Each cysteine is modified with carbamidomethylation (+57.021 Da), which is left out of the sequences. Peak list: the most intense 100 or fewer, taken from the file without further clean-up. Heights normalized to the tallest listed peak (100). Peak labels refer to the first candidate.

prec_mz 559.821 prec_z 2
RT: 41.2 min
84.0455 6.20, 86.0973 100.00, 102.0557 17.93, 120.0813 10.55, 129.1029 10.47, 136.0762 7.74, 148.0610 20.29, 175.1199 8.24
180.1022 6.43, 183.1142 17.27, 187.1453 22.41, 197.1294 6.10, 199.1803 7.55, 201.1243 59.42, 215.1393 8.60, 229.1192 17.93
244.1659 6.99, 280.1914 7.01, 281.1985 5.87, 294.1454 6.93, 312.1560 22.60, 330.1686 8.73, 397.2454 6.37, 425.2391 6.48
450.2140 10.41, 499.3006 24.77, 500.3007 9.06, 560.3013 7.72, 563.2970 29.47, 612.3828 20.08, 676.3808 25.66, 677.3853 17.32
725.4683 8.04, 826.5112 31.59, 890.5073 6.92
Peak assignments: 175.1199 is y1 +R, 450.2140 is y3 +M(ox)Q, 563.2970 is y4 +L, 676.3808 is y5 +I, 890.5073 is y7 +TL, 229.1192 is b2 +EV, 330.1686 is b3 +T, 499.3006 is y4-CH4SO, 612.3828 is y5-CH4SO, 725.4683 is y6-CH4SO, 826.5112 is y7-CH4SO, 312.1560 is b3-H2O, 425.2391 is b4-H2O, 102.0557 is a1, 201.1243 is a2, 187.1453 is int TL-CO, 197.1294 is int TL-H2O, 215.1393 is int TL, 84.0455 is imm. E-H2O, 86.0973 is imm. L/I, 500.3007 is y4-CH4SO isotope, 677.3853 is y5 isotope
Proposed sequence: EVTLILM(ox)QR, 0.99
Intensity explained: 79%; Bonds covered: 6 of 8; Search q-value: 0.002; Protein's organism: Dictyostelium discoideum

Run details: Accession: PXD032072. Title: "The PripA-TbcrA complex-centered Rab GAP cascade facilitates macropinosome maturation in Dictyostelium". The sample is from Dictyostelium discoideum. The digestion used trypsin. The mass spectrometer used was Q Exactive, with HCD as the fragmentation method.